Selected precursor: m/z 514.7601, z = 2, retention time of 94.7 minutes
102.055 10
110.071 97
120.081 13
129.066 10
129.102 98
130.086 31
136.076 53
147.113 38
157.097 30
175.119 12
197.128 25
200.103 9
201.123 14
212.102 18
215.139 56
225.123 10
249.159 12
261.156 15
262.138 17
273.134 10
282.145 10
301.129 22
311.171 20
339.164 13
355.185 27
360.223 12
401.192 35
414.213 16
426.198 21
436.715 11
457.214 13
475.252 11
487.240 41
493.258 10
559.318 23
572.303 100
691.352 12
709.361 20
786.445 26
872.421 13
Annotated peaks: y1 +K 147.113; y2 +D 262.138; y4 +NV 475.252; y5 +P 572.303; y6 +H 709.361; y6 2+ 355.185; y7 +Y 872.421; y7 2+ 436.715; b1 +(carb)-I 157.097; b3 +YH 457.214; y1-NH3 130.086; y6-H2O 691.352; a1 129.102; internal PN 212.102; internal YH-CO 273.134; internal YH 301.129; internal PNV 311.171; internal PNVD 426.198; immonium H 110.071; immonium Y 136.076
Call: (carb)-IYHPNVDK
Estimated probability: 99%
Alternatives: none close
Formula: C46H69N13O14
Theoretical neutral mass: 1027.5087 Da
Mass error: -3.0 ppm
Order not fixed by the main ion series: N5-V6

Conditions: The sample is from Homo sapiens. Sample details: material: cell line; strain: PEO4. enzyme=trypsin. The experiment used HCD for fragmentation.